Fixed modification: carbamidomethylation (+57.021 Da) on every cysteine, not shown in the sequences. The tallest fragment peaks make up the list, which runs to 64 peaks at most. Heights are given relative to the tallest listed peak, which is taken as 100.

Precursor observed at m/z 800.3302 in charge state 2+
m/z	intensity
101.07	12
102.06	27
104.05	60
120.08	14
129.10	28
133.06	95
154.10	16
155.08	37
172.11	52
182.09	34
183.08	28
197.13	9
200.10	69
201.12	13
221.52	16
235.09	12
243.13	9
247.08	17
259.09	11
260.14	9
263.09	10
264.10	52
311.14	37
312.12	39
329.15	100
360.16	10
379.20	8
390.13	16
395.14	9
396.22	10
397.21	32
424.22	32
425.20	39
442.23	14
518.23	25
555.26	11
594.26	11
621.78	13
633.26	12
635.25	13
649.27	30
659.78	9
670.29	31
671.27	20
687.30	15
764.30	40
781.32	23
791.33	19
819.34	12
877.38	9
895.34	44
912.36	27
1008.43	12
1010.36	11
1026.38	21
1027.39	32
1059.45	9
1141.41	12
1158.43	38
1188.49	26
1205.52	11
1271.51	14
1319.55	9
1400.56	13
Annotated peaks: a1 101.07 | imm E 102.06 | imm M 104.05 | y1 133.06 | a2 172.11 | b2-H2O 182.09 | b2-NH3 183.08 | b2 200.10 | MM-CO internal 235.09 | EI internal 243.13 | y2-NH3 247.08 | EE internal 259.09 | MK internal 260.14 | MM internal 263.09 | y2 264.10 | b3-H2O 311.14 | b3-NH3 312.12 | b3 329.15 | IMD internal 360.16 | EEM internal 390.13 | y3 395.14 | b4-H2O 424.22 | b4-NH3 425.20 | b4 442.23 | MKEE internal 518.23 | b5-H2O 555.26 | b10-H2O 2+ 594.26 | b11-H2O 2+ 659.78 | b6-H2O 670.29 | b6-NH3 671.27 | y6-NH3 764.30 | y6 781.32 | parent-H2O 2+ 791.33 | b7 819.34 | y7-NH3 895.34 | y7 912.36 | y8-NH3 1010.36 | y8 1027.39 | b9-NH3 1059.45 | y9-NH3 1141.41 | y9 1158.43 | b10-NH3 1188.49 | b10 1205.52 | y10 1271.51 | y11 1400.56
Sequence: QAEIMDMKEEMMN
Chance of being right: 0.99
Modified residues: none
Chemical formula: C63H106N16O24S4
Precursor mass error: +0.6 ppm
Bond coverage: 9 of 12
Taxon: Homo sapiens

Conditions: Biological source: Homo sapiens. The peptide ions were fragmented by HCD.